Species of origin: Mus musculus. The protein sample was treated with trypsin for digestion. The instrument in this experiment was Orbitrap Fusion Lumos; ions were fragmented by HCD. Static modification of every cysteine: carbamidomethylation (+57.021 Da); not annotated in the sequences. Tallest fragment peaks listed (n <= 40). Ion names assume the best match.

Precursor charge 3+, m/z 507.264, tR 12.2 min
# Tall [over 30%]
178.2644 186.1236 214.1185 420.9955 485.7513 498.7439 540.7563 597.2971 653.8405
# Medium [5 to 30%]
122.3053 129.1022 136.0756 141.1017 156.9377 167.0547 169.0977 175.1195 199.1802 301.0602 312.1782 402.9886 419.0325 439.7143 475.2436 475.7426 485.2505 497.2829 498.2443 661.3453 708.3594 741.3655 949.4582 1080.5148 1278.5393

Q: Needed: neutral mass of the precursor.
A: Evaluating 3 × (m/z − 1.00728) gives 1518.770 Da.

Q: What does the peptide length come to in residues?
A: Residues: 13.

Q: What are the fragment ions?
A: 175.1195: y(1) +R, 312.1782: y(2) +H, 741.3655: y(6), 439.7143: y(7)^2 +H, 949.4582: y(8) +A, 1080.5148: y(9) +M, 540.7563: y(9)^2, 597.2971: y(10)^2 +L, 653.8405: y(11)^2 +I, 214.1185: b(2) +NV, 186.1236: a(2)

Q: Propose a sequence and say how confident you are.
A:
1. NVILMAHDGKEHR (98%)

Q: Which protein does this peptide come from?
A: WD repeat-containing protein 7 (Wdr7, Q920I9), residues 1474 to 1486.